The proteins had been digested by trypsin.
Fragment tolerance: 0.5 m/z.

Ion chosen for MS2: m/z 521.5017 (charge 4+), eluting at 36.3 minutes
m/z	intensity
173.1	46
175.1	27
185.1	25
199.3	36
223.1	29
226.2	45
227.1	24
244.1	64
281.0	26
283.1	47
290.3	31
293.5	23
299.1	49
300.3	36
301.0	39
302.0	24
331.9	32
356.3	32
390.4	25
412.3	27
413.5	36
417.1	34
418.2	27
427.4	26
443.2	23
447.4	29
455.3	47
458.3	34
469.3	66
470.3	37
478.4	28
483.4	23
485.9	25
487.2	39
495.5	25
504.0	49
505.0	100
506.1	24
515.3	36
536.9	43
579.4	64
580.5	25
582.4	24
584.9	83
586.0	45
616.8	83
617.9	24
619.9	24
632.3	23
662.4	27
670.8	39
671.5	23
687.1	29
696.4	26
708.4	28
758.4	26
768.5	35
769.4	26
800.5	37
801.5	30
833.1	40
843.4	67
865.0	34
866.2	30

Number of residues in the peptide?
Residues: 16.

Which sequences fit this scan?
#1 LLKEYGFC(cam)VM(ox)DNHRER [very strong]

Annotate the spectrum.
- y9++, 616.8
- y8++, 536.9
- y12++, 800.5
- a2, 199.3
- y13++, 865.0
- b11++, 687.1
- y1, 175.1
- y14+++, 619.9
- y3-NH3, 443.2

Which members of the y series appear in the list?
y1, y8, y9, y12, y13 and y14.